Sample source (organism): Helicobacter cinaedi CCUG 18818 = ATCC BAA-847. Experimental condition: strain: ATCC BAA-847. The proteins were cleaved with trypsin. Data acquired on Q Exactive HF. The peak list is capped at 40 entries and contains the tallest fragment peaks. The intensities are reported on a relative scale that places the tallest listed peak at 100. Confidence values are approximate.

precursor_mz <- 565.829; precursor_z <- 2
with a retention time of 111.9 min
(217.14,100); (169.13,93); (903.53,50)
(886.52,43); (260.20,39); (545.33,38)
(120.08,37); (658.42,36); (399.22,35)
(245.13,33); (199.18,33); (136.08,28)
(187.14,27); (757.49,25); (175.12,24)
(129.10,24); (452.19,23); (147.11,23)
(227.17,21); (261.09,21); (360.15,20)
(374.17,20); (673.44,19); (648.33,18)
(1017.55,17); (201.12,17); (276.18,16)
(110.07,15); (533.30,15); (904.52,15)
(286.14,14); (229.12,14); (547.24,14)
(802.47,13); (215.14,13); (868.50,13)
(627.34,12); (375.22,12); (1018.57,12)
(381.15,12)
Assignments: 129.10 -> y1-H2O, 147.11 -> y1, 217.14 -> a2, 245.13 -> b2, 260.20 -> y2, 286.14 -> int(GLD), 374.17 -> b3, 375.22 -> y3, 399.22 -> int(EVLG), 545.33 -> y5, 658.42 -> y6, 757.49 -> y7, 868.50 -> y8-H2O, 886.52 -> y8, 1017.55 -> y9
Proposed peptides:
* IMEVLGLDIK (prob. 99%)
Modified residues: none
Calculated mass: 1129.6417 Da
Matched intensity: 45%
Cleavages seen: 8 of 9
Neutral mass: 1129.643 Da
Order not fixed by the main ion series: G6-L7